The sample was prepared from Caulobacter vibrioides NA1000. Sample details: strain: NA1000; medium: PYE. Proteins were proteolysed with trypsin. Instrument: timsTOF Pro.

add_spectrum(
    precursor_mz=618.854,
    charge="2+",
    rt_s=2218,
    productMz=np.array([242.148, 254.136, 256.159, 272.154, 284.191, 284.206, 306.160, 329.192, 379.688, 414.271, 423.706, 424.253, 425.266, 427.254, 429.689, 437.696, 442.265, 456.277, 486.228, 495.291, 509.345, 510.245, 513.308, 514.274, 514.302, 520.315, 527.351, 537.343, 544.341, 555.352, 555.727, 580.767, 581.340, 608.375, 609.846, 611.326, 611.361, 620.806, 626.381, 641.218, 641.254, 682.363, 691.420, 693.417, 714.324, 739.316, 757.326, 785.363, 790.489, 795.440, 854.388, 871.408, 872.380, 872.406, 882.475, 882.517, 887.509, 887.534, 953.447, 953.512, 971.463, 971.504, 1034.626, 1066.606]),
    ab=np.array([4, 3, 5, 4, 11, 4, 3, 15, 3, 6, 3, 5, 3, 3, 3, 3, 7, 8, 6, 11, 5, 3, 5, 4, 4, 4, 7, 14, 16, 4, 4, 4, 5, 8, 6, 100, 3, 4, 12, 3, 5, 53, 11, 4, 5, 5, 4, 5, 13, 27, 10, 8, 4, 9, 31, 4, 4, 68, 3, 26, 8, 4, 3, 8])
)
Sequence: GLLASLAPNAPGR [very strong, 99%]
Modifications: none
Molecular formula: C54H93N17O16
Calculated monoisotopic mass: 1235.6986 Da
Backbone bonds with an ion: 8 of 12
Source protein: Cytochrome c-type biogenesis protein ccmI (CCNA_02850, A0A0H3CBP2)
Taxon: Caulobacter vibrioides
Order not shown by the fragments: G1-L2, N9-A10, P11-R13
Ions assigned: 284.19: b3, 329.19: y3, 414.27: a5, 424.25: b5-H2O, 442.27: b5, 514.27: y5, 527.35: a6, 537.34: b6-H2O, 555.35: b6, 581.34: y12-H2O^2+, 608.38: b7-H2O, 609.85: parent-H2O^2+, 611.33: y6, 626.38: b7, 682.36: y7, 795.44: y8, 882.48: y9, 953.51: y10, 1066.61: y11